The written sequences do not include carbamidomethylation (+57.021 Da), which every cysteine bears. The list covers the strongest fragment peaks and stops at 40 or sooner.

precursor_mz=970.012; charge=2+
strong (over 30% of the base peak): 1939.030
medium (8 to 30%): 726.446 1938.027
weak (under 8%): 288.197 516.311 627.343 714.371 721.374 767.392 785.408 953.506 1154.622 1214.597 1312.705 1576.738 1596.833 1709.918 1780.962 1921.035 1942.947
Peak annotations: 288.197 y2 | 516.311 y4 | 627.343 b8 | 714.371 b9 | 726.446 y6 | 767.392 b10-H2O | 785.408 b10 | 1154.622 y9 | 1312.705 y11 | 1596.833 y15 | 1709.918 y16 | 1780.962 y17 | 1939.030 p
Assignment: ASALGGGLSAWNQPIEVIR
Certainty: highly likely, 90%
Calculated mass: 1938.0323 Da; Cleavages seen: 9 of 18; Measured neutral mass: 1938.009 Da; Peptide ends: one end was not made by the enzyme

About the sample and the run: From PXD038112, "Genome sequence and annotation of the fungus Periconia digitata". The sample comes from Periconia digitata. The sample: strain: Y3 (CNCM I-4278); material: mycelium. The peptides come from proteins digested with trypsin. Instrument used: timsTOF Pro.